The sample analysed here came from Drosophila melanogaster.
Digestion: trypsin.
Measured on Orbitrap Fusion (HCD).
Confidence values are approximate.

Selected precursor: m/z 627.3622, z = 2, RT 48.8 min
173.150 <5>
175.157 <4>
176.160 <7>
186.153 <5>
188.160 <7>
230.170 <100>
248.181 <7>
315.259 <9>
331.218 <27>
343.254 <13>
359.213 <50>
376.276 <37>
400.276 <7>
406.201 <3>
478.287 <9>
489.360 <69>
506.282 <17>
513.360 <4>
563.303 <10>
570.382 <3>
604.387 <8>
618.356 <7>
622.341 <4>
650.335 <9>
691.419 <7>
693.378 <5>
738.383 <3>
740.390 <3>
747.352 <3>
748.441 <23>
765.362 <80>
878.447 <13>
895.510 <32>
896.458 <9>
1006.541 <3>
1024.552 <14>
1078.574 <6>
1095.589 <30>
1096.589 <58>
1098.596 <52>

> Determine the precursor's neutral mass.
Mass (neutral) 1252.710 Da, computed as (m/z − 1.00728) × 2.

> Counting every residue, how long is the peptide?
Residues: 7.

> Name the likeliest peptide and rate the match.
[TMT6plex]-EFGSDLK[TMT6plex], 99%

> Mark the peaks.
intact tag	230.170
a1+	331.218
b1+	359.213
y1+	376.276
a2+	478.287
y2+	489.360
b2+	506.282
b3+	563.303
y3+	604.387
prec-H2O++	618.356
a4+	622.341
b4+	650.335
y4+	691.419
b5-H2O+	747.352
y5+	748.441
b5+	765.362
b6+	878.447
y6+	895.510

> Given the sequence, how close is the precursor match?
Calculated m/z: 627.3607; error: +2.4 ppm.

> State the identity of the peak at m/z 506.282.
The peak at m/z 506.282 is assigned to b2+, which represents the first 2 residues (EF), charge 1+.

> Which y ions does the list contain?
y1, y2, y3, y4, y5 and y6.